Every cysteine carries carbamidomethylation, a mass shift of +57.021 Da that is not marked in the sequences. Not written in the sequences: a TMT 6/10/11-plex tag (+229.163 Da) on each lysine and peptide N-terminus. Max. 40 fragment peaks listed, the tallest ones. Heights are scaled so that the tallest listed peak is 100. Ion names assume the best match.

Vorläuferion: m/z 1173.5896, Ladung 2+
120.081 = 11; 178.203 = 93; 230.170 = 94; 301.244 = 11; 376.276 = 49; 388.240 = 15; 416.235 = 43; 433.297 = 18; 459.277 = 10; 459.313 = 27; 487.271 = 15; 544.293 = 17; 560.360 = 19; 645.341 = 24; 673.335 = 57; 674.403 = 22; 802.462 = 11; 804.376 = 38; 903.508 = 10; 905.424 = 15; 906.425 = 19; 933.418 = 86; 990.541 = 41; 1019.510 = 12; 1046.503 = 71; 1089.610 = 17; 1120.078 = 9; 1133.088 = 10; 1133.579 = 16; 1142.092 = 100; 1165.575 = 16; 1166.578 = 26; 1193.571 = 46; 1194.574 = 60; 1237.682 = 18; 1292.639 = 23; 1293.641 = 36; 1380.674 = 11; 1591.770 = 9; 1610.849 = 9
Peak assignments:
- y1 +K, 376.276
- b2 +GE, 416.235
- b3 +A, 487.271
- b4 +G, 544.293
- b5 +E, 673.335
- b6 +M, 804.376
- b7 +E, 933.418
- b8 +L, 1046.503
- b9 +F, 1193.571
- b10 +V, 1292.639
- y2-CH4SO, 459.313
- y3-CH4SO, 560.360
- y4-CH4SO, 674.403
- y5-CH4SO, 802.462
- y6-CH4SO, 903.508
- y7-CH4SO, 990.541
- y8-CH4SO, 1089.610
- a2, 388.240
- a3, 459.277
- a5, 645.341
- a7, 905.424
- a9, 1165.575
- Imm-F, 120.081
- whole tag, 230.170
- b9 iso1, 1194.574
- b10 iso1, 1293.641
Assignment: GEAGEMELFVSTQNTM[Oxidation]K - firm
Modifications: oxidation on M16
Formula: C94[13C]8H166N22[15N]2O34S2
Calculated monoisotopic mass: 2345.1649 Da
Mass error: -0.1 ppm
Backbone bonds with an ion: 10 of 16
Source protein: Xanthine dehydrogenase/oxidase (Xdh, Q00519)
Precursor neutral mass: 2345.165 Da
Order taken from the database: G1-E2, S11-M16

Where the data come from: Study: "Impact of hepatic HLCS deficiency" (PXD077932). Taxon: Mus musculus. The sample: run type: fraction series; material: liver; genotype: Hlcs floxed; time: 24 h fasted; tmt mix: eGFP-injected control and iCre-injected Hlcs liver knockout; fraction: 14. Proteolysis was carried out with trypsin. Mass spectrometer: Orbitrap Fusion Lumos. Fragmentation method: HCD.